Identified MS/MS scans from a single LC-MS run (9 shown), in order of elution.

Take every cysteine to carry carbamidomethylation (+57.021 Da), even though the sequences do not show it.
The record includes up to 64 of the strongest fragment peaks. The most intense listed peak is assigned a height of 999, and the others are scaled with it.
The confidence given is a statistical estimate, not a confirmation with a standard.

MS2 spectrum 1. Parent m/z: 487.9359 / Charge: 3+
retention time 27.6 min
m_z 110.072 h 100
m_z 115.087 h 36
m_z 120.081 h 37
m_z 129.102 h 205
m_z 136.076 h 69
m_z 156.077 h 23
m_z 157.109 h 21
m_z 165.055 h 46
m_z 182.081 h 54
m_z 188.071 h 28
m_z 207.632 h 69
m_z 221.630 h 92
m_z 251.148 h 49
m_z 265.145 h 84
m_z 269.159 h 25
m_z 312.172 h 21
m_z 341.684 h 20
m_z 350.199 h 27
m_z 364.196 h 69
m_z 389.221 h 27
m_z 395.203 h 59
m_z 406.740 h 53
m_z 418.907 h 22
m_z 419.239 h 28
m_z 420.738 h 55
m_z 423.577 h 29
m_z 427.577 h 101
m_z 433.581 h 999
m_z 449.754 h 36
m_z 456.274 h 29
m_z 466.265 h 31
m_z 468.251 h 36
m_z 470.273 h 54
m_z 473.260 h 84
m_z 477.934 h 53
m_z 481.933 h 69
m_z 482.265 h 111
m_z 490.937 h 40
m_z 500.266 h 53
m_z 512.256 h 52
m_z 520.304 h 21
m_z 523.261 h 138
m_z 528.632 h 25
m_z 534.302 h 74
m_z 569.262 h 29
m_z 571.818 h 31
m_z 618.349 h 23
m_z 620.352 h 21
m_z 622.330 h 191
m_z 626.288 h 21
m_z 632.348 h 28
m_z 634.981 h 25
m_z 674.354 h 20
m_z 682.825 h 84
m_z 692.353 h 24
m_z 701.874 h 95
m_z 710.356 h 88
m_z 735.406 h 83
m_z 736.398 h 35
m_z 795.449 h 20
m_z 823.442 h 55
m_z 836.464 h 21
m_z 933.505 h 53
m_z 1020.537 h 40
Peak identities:
ion	m/z
y1	182.081
y3	395.203
y4	523.261
y5	622.330
y7	836.464
y8	933.505
y9	1020.537
b2++	157.109
b3++	221.630
b4++	265.145
b6++	364.196
b7++	420.738
b8++	470.273
b9++	534.302
b4-NH3	512.256
b6-NH3	710.356
b7-NH3	823.442
b11-NH3++	632.348
p-H2O+++	481.933
imm(Y)	136.076
p-H2O+++ M+1	482.265
Peptide call: RRESPTIVQGRY (99%)
Calculated mass: 1460.7848 Da
Precursor error: +0.7 ppm
Source protein: Histidine--tRNA ligase, mitochondrial (HARS2, P49590)
Protein positions: 158-169

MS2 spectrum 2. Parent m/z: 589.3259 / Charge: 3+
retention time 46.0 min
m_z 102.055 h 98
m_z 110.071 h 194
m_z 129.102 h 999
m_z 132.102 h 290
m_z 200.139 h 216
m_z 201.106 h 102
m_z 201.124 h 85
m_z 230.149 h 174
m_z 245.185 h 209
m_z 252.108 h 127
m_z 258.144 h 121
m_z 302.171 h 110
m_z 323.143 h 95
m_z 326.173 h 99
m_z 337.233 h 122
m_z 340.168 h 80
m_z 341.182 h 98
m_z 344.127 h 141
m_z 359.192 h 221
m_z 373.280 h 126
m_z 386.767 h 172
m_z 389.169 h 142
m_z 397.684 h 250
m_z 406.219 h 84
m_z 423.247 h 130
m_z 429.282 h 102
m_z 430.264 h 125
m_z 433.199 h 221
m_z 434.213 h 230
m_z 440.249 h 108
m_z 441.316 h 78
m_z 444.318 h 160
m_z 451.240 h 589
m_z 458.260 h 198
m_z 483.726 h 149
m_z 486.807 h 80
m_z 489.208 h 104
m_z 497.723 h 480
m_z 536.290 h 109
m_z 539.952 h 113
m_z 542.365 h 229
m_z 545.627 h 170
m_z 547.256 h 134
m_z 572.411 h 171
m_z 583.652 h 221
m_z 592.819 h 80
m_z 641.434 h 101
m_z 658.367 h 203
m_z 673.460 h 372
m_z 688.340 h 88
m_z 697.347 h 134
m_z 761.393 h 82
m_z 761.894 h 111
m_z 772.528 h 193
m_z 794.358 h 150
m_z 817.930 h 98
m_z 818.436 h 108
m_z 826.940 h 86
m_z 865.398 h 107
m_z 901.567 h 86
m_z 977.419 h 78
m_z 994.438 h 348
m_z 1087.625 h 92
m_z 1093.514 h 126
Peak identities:
ion	m/z
y1	132.102
y2	245.185
y3	373.280
y4	444.318
y5	572.411
y6	673.460
y6++	337.233
y7	772.528
y7++	386.767
y8	901.567
y9++	486.807
y10	1087.625
y12++	658.367
b2	200.139
b4	451.240
b6++	340.168
b7	794.358
b7++	397.684
b8	865.398
b8++	433.199
b9	994.438
b9++	497.723
b10	1093.514
b10++	547.256
b13++	697.347
b14++	761.393
b15++	817.930
b4-NH3	434.213
b7-NH3++	389.169
b9-NH3	977.419
b9-NH3++	489.208
b13-H2O++	688.340
a4	423.247
p-NH3+++	583.652
int. VT	201.124
int. TK	230.149
int. NH	252.108
int. ANH	323.143
int. PMD	344.127
int. TKAK	429.282
int. KAKL	441.316
int. EVTK	458.260
imm(E)	102.055
imm(H)	110.071
b14++ M+1	761.894
b15++ M+1	818.436
Peptide call: KANHPMDAEVTKAKLL (99%)
Calculated mass: 1764.9556 Da
Precursor error: +0.1 ppm
Source protein: AP-2 complex subunit alpha-1 (AP2A1, O95782)
Protein positions: 894-909

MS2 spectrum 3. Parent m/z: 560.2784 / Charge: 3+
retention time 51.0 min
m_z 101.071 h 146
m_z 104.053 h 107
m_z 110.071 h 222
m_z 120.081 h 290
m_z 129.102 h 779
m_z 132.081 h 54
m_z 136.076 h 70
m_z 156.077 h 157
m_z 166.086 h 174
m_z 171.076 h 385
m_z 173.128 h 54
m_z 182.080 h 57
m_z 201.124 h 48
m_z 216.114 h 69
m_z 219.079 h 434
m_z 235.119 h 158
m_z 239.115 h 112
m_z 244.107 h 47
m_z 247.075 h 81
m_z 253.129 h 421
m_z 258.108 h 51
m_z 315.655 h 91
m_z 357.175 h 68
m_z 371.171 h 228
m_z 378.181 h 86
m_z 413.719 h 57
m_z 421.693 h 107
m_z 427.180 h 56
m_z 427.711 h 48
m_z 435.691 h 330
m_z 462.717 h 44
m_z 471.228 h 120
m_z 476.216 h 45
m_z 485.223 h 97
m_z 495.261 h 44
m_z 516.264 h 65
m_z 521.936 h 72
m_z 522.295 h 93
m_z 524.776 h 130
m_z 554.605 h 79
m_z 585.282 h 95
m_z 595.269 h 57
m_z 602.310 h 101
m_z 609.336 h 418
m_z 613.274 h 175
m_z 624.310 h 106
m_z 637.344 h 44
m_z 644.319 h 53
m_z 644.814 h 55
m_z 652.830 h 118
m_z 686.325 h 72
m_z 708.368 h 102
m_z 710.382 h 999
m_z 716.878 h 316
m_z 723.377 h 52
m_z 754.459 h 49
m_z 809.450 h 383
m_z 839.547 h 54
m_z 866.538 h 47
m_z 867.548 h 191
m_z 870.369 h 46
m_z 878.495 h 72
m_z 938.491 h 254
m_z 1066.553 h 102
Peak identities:
ion	m/z
y1	166.086
y4	522.295
y5	609.336
y6	710.382
y7	809.450
y8	938.491
y9	1066.553
y10++	602.310
y11++	652.830
y12++	716.878
y13+++	521.936
b2	247.075
b4	476.216
b5	613.274
b6++	371.171
b7	870.369
b7++	435.691
b8++	485.223
y9-H2O++	524.776
y11-NH3++	644.319
y12-NH3++	708.368
b5-H2O	595.269
b7-NH3++	427.180
a2	219.079
a5	585.282
p-NH3+++	554.605
int. VT-CO	173.128
int. VT	201.124
int. TH	239.115
int. QE	258.108
int. QEV	357.175
imm(Q)	101.071
imm(M)	104.053
imm(H)	110.071
imm(F)	120.081
Peptide call: DMKTHQEVTSSRLF (99%)
Calculated mass: 1677.8145 Da
Precursor error: -0.6 ppm
Source protein: WASH complex subunit 5 (WASHC5, Q12768)
Protein positions: 848-861

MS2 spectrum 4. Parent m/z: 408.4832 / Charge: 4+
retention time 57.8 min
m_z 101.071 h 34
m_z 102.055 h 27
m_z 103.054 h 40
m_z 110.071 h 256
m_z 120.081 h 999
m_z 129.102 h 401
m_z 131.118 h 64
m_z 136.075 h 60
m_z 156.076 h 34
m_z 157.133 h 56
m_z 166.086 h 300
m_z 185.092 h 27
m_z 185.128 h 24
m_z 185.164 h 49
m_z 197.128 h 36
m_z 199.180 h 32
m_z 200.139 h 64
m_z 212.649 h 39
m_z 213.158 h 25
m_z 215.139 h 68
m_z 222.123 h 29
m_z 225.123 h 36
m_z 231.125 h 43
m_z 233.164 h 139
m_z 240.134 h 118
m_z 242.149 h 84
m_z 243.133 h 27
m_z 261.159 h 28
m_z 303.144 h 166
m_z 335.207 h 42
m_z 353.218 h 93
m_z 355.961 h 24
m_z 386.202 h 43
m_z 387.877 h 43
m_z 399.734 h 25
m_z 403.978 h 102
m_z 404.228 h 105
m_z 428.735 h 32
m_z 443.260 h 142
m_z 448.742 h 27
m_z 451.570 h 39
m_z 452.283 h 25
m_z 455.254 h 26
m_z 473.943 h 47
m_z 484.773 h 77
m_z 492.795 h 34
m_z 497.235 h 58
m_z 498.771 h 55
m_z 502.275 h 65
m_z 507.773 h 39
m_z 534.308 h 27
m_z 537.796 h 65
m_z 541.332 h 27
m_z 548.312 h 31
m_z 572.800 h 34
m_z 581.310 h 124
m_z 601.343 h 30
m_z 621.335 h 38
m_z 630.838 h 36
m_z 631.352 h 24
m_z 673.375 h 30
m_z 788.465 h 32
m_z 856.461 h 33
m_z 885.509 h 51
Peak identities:
ion	m/z
y1	166.086
y2	303.144
y9++	537.796
y10++	581.310
y10+++	387.877
y11++	630.838
y10-NH3++	572.800
b2-H2O	240.134
b3-H2O	353.218
b4-H2O	452.283
a1	102.055
p-H2O++++	403.978
p-NH3++++	404.228
int. PS	185.092
int. IV-CO	185.164
int. IV	213.158
imm(H)	110.071
imm(F)	120.081
Peptide call: EKIVSGKVRFPSHF (90%)
Calculated mass: 1629.8991 Da
Precursor error: +2.8 ppm

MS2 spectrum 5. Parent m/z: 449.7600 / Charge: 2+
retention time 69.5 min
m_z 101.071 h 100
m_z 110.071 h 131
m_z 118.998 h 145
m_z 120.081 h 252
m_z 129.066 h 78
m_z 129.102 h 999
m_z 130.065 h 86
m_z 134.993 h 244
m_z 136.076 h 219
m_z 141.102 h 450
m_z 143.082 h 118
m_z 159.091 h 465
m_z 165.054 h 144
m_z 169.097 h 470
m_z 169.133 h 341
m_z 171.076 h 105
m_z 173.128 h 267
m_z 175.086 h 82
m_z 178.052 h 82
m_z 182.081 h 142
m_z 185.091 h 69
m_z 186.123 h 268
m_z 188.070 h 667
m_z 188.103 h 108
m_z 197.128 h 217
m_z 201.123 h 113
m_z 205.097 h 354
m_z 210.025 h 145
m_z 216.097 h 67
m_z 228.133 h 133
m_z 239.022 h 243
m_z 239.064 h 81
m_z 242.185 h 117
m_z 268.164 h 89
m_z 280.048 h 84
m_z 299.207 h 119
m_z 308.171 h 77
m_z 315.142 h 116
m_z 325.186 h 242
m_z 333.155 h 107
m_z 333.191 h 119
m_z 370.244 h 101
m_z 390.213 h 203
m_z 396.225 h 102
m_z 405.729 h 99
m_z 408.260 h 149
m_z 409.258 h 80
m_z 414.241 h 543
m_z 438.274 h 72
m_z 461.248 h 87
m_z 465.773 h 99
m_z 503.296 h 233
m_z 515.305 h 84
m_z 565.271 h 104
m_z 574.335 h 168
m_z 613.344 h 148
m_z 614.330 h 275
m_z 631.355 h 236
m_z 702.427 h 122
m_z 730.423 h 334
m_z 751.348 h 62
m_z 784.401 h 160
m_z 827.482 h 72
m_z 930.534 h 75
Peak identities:
ion	m/z
y1	205.097
y2	333.191
y3	390.213
y4	503.296
y5	631.355
y6	730.423
y7	827.482
y7++	414.241
b2	169.097
b3	268.164
b4	396.225
y5-NH3	614.330
y7-NH3++	405.729
a2	141.102
int. LGK	299.207
int. PVQ	325.186
int. PVQL	438.274
imm(Q)	101.071
imm(W)	159.091
Peptide call: APVQLGKW (99%)
Calculated mass: 897.5072 Da
Precursor error: -2.0 ppm
Source protein: Cytoplasmic dynein 1 heavy chain 1 (DYNC1H1, Q14204)
Protein positions: 2651-2658
Likely also present: NTTVDIKLKQW [z=3] - b2 216.097, y2 333.155, y3 461.248, y4 574.335, y5 702.427, y7 930.534

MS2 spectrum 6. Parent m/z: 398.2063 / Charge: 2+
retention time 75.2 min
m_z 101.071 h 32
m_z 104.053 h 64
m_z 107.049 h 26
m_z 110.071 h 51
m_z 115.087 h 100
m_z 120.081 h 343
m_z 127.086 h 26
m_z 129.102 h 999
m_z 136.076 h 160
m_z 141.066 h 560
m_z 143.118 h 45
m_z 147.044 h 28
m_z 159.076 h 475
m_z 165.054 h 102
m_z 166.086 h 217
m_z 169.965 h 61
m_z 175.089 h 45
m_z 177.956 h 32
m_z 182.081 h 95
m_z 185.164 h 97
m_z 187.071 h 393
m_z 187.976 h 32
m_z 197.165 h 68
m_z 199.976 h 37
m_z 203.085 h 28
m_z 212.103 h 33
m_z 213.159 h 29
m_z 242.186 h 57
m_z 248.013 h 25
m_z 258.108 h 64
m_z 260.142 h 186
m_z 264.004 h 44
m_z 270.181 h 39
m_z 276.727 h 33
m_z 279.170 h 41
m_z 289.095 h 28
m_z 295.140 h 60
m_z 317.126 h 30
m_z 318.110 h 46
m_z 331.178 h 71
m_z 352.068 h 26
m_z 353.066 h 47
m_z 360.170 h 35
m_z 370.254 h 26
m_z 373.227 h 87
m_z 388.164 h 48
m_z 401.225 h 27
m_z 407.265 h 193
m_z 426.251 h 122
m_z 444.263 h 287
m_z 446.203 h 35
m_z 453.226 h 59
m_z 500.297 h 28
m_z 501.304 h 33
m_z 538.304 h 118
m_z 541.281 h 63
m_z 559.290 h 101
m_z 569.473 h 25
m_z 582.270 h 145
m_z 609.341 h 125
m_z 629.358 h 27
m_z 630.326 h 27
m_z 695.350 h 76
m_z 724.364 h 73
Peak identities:
ion	m/z
y1	166.086
y2	279.170
y3	407.265
y4	538.304
y5	609.341
y6	724.364
b2	187.071
b3	258.108
b6	630.326
a2	159.076
int. DAM	318.110
int. AMK	331.178
int. MKL	373.227
int. AMKL	444.263
int. DAMK	446.203
imm(M)	104.053
imm(F)	120.081
Peptide call: ADAMKLF (99%)
Calculated mass: 794.3997 Da
Precursor error: -2.0 ppm
Source protein: NADH-ubiquinone oxidoreductase chain 1 (MT-ND1, P03886)
Protein positions: 50-56

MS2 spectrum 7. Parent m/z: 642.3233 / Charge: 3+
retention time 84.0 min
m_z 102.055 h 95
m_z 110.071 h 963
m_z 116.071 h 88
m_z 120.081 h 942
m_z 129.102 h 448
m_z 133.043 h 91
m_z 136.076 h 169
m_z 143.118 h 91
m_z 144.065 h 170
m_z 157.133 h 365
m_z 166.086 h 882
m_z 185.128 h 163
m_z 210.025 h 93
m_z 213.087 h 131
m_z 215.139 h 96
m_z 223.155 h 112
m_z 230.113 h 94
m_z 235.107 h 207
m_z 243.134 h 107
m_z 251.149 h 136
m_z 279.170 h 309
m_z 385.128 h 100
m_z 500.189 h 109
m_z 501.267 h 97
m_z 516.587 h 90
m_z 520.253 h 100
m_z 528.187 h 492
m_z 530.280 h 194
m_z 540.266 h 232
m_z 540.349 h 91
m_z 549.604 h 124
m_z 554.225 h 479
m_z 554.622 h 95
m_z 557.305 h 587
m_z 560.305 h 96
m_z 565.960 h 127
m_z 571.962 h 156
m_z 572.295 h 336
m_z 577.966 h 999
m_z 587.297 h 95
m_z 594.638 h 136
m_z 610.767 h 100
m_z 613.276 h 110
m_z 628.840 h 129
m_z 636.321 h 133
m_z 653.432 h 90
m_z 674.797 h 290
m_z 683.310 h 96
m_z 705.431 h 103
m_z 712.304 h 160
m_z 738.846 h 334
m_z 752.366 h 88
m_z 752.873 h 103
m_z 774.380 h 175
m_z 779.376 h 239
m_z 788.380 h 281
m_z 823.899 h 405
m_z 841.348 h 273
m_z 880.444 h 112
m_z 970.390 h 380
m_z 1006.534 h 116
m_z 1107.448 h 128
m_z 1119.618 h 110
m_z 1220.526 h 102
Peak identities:
ion	m/z
y1	166.086
y2	279.170
y6	705.431
y15+++	594.638
b1	144.065
b4	528.187
b6	712.304
b7	841.348
b8	970.390
b9	1107.448
b9++	554.225
b10	1220.526
b10++	610.767
b11++	674.797
b12++	738.846
b13++	788.380
b14++	823.899
b15++	880.444
b2-H2O	213.087
b13-H2O++	779.376
a1	116.071
a4	500.189
p-H2O+++	636.321
int. IA-CO	157.133
int. IA	185.128
int. HI-CO	223.155
int. HI	251.149
int. SCH	385.128
imm(E)	102.055
imm(H)	110.071
imm(F)	120.081
imm(C(cam))	133.043
Peptide call: (ac)-TSCHIAEEHIQKVAIF (99%)
Calculated mass: 1923.9513 Da
Precursor error: -1.7 ppm
Source protein: Aspartoacylase (ASPA, P45381)
Protein positions: 2-17

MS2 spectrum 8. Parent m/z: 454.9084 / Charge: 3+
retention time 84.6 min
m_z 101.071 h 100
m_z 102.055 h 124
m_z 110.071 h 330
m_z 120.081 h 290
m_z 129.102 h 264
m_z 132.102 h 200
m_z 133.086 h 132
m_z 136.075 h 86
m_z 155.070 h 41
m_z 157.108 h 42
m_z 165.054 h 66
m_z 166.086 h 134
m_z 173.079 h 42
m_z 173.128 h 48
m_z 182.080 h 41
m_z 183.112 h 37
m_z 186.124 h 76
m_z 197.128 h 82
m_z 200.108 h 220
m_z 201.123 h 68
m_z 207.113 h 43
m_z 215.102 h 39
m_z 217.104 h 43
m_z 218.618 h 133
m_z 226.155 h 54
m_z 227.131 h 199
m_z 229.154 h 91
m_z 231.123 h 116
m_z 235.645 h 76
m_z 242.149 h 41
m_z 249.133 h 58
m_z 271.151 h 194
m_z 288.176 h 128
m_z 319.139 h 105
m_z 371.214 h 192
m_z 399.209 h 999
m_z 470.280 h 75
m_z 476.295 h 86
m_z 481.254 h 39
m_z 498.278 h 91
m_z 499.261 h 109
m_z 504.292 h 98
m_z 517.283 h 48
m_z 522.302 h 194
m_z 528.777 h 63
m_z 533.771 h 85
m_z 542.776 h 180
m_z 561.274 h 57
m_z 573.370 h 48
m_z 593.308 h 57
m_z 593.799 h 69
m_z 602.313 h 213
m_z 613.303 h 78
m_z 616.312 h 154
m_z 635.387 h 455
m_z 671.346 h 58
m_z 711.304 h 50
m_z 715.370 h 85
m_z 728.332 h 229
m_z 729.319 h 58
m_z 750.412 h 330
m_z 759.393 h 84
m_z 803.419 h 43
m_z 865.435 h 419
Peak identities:
ion	m/z
y1	132.102
y4	522.302
y5	635.387
y6	750.412
y7	865.435
b2	271.151
b3	399.209
b3++	200.108
b4	498.278
b5	613.303
b6	728.332
b8++	499.261
b9++	542.776
b10++	616.312
y4-H2O	504.292
b4-NH3	481.254
b6-NH3	711.304
b9-H2O++	533.771
a3	371.214
a4	470.280
int. VD	215.102
imm(Q)	101.071
imm(F)	120.081
Peptide call: RNQVDDIRSFL (99%)
Calculated mass: 1361.7052 Da
Precursor error: -1.3 ppm
Source protein: Auxilin (DNAJC6, O75061)
Protein positions: 88-98

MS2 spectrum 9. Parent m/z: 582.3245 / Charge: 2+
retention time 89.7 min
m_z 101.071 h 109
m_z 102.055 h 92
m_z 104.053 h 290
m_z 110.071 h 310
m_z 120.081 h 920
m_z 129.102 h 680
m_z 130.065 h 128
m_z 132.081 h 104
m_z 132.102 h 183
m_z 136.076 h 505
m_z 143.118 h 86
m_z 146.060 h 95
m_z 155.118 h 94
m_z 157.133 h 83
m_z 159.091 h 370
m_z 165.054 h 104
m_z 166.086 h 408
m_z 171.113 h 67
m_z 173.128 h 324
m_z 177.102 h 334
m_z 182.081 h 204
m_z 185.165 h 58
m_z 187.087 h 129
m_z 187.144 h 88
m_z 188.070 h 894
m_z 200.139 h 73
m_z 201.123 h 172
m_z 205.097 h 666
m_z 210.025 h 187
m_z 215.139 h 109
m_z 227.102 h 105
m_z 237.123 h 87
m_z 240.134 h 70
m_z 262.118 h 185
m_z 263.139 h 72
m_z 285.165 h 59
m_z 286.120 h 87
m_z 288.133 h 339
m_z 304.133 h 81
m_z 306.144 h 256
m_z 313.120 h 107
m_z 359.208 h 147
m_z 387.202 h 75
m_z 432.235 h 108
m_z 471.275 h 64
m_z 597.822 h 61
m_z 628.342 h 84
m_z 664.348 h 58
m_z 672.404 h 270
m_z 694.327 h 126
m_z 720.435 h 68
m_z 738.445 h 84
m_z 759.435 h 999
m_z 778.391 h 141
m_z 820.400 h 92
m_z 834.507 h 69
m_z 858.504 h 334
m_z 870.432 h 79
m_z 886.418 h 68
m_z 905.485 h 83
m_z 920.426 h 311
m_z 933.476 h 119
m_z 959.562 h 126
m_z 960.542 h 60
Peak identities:
ion	m/z
y1	132.102
y6	672.404
y7	759.435
y8	858.504
b2	205.097
b3	306.144
b8	820.400
b9	933.476
y9-H2O++	471.275
b2-H2O	187.087
b3-H2O	288.133
b4-H2O	387.202
a2	177.102
a9	905.485
imm(F)	120.081
Peptide call: GFTVSGDRIVL (99%)
Calculated mass: 1162.6346 Da
Precursor error: -0.2 ppm
Source protein: Rho guanine nucleotide exchange factor 11 (ARHGEF11, O15085)
Protein positions: 58-68

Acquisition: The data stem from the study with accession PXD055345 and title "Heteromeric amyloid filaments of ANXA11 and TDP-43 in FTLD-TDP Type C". Source organism: Homo sapiens. Enzyme used for proteolysis: chymotrypsin. Fragmentation: HCD; instrument: Q Exactive Plus.